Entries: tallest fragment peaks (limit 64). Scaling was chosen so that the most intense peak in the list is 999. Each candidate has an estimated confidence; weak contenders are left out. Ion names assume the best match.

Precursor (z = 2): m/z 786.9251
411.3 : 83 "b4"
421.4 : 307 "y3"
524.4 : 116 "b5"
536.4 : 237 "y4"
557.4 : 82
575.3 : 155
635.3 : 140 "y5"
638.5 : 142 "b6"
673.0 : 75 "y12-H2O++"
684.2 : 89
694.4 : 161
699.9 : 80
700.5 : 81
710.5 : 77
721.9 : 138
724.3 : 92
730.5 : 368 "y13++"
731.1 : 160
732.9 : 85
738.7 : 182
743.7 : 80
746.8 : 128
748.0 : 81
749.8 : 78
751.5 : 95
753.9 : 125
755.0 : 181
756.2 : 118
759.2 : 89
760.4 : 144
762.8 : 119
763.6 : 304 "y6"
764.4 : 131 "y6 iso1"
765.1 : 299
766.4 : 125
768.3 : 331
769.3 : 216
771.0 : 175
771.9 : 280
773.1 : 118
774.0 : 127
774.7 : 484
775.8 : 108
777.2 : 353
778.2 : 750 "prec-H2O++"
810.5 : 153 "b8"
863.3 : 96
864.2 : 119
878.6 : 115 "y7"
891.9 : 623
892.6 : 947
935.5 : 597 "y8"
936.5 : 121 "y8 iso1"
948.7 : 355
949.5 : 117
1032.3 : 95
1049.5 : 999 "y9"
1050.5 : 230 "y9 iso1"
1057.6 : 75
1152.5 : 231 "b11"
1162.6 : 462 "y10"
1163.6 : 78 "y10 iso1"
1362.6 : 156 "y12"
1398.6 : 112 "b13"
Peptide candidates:
1. LPSLLNGDQVDFVR, 99%
PTMs: none | Molecular formula: C70H113N19O22 | Theoretical neutral mass: 1571.8308 Da | Mass error: +3.1 ppm | Bond coverage: 11 of 13 | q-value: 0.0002 | Order not fixed by the main ion series: S3-L4, F12-V13

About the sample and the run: The study's record names Bathymodiolus thermophilus and Bathymodiolus azoricus. Experimental condition: material: gill tissue. Digestion was done with trypsin. Fragment tolerance: 0.5 m/z.